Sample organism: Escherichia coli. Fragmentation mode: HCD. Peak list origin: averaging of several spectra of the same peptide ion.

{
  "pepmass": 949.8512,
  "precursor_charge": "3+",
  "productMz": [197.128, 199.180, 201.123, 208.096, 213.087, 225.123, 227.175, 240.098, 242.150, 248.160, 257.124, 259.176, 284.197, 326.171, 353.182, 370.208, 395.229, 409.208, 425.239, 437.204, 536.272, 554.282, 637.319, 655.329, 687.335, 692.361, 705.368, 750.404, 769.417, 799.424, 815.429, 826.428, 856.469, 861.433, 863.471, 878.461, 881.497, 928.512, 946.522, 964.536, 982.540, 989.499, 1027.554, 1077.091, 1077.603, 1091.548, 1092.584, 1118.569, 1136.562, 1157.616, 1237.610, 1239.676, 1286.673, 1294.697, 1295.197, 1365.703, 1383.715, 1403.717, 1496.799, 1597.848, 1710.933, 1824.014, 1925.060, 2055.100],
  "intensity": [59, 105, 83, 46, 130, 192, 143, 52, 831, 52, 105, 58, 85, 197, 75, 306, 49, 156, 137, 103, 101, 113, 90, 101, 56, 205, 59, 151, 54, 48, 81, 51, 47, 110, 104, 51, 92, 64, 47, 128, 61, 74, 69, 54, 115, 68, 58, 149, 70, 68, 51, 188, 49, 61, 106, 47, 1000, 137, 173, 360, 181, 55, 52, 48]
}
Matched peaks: 248.160 y2+ +TK, 395.229 y3+ +F, 687.335 y5+ +EY, 815.429 y6+ +K, 928.512 y7+ +L, 1157.616 y9+ +TQ, 1286.673 y10+ +E, 1383.715 y11+ +P, 692.361 y11++, 1496.799 y12+ +L, 1597.848 y13+ +T, 799.424 y13++, 1710.933 y14+ +I, 1824.014 y15+ +L, 1925.060 y16+ +T, 1027.554 y17++ +E, 1077.091 y18++ +V, 1239.676 y21++ +PDI, 242.150 b2+ +LQ, 370.208 b3+ +Q, 1365.703 y11-H2O+, 1294.697 y22-H2O++, 1295.197 y22-NH3++, 225.123 b2-NH3+, 353.182 b3-NH3+, 199.180 internal LI-CO, 213.087 internal PD, 227.175 internal LI, 257.124 internal QQ, 326.171 internal PDI, 425.239 internal PDIV, 554.282 internal PDIVE, 655.329 internal PDIVET, 1077.603 y18++ isotope
Shortlist:
  LQQPDIVETLITLPETQLKEYFTK, 99%
PTMs: none | Calculated mass: 2846.5317 Da | Explained intensity: 70% | Cleavages seen: 17 of 23 | Species: Escherichia coli | Order taken from the database: L1-Q2, P4-I6, T16-Q17, E20-Y21, T23-K24